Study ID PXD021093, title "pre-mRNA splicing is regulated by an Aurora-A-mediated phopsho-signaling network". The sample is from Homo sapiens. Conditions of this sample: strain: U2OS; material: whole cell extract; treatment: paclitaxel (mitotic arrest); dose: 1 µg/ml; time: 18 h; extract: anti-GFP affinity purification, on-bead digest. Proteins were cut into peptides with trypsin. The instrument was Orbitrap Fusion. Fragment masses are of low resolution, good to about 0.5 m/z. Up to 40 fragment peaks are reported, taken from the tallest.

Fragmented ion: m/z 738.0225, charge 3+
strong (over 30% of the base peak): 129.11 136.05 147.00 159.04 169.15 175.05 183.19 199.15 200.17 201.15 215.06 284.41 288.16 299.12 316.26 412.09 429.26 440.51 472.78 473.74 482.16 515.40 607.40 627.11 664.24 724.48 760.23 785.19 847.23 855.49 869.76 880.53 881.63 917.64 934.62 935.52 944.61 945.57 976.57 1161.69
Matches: none found
Neutral mass: 2211.046 Da